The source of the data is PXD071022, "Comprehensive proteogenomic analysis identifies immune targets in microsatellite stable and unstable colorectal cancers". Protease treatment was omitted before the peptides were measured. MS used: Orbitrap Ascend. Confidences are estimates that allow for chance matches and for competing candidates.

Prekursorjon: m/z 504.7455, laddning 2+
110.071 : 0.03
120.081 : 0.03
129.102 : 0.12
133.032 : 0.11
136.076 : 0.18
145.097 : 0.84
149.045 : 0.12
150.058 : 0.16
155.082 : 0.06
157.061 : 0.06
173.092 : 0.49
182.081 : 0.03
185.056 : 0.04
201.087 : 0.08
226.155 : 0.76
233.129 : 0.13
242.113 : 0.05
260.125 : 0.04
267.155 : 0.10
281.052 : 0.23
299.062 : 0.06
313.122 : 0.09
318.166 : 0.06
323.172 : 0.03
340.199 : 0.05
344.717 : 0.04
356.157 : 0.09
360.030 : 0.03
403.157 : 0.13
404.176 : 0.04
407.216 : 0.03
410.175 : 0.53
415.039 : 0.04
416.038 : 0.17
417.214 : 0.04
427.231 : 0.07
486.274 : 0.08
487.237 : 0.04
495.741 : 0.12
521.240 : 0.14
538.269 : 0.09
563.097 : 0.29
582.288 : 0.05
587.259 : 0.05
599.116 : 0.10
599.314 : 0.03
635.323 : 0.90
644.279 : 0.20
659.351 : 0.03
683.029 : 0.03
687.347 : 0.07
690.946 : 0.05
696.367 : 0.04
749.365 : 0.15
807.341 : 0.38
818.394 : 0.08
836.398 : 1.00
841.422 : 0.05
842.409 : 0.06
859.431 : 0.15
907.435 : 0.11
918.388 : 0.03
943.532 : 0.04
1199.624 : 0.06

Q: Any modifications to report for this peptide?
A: No modification to report.

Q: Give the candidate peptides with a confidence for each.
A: TASNPKPYM (confidence 99%)

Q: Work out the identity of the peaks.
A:
mz,ion
836.398,y7
635.323,y5
145.097,a2
226.155,internal PK
410.175,y3
173.092,b2
136.076,imm(Y)
150.058,y1
749.365,y6
859.431,b8
521.240,y4-17
495.741,prec-18^2
907.435,y8
538.269,y4
356.157,b4-18
313.122,y2
486.274,internal PKPY
818.394,y7-18
427.231,internal SNPK
842.409,b8-17
318.166,y5^2
155.082,b2-18
242.113,b3-18
582.288,b6-17
841.422,b8-18
340.199,internal NPK
260.125,b3
696.367,b7
599.314,b6

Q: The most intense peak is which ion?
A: The ion y7 accounts for m/z 836.398: the last 7 residues (SNPKPYM), charge 1+.

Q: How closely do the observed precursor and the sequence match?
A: Expected m/z 504.7446; deviation +1.8 ppm.

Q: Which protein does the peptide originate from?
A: DmX-like protein 2 (DMXL2, Q8TDJ6), residues 2838 to 2846.